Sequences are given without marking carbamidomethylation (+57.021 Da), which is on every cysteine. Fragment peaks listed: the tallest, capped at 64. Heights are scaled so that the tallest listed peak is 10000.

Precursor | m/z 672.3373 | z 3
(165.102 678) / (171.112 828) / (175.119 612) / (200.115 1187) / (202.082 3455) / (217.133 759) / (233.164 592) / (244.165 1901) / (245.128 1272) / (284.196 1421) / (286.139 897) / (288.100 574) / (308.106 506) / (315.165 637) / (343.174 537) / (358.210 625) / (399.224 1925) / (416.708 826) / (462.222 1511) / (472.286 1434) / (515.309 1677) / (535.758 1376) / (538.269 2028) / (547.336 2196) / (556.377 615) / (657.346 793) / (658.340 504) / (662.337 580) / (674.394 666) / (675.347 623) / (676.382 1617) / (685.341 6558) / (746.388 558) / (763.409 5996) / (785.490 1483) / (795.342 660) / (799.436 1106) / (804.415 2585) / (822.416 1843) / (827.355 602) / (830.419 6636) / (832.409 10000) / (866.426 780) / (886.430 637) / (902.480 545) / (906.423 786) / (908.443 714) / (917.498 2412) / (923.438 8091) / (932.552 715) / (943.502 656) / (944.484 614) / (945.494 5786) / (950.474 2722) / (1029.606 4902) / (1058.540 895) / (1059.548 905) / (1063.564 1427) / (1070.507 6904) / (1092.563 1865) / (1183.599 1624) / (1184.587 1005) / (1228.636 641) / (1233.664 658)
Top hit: [Carbamyl]-RPPSGFFLFCSEFRPK (confidence 0.99)
Modifications: carbamylation on the N-terminus
Elemental formula: C94H135N25O23S
Error: +0.9 ppm
Backbone bonds with an ion: 10 of 15
Protein match: High mobility group protein B3 (HMGB3, O15347)
Organism: Homo sapiens
Order not fixed by the main ion series: P2-G5, F13-R14, P15-K16
What each peak is:
b1	200.115
y2	244.165
FC internal	308.106
b6++	343.174
b7++	416.708
y7++	462.222
y8++	535.758
b5	538.269
y4	547.336
a6	657.346
y5	676.382
b6	685.341
y6-NH3	746.388
y6	763.409
a7	804.415
b7	832.409
y15++	908.443
a8	917.498
y7	923.438
b8	945.494
y8	1070.507
b9	1092.563
y9	1183.599

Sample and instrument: Sample organism: Homo sapiens. Experimental condition: strain: NB4; material: cells; medium: RPMI-1640; method: label-free nanoLC-MS/MS, Q Exactive, Top10 HCD. Cleaved with trypsin. Fragmentation used: HCD.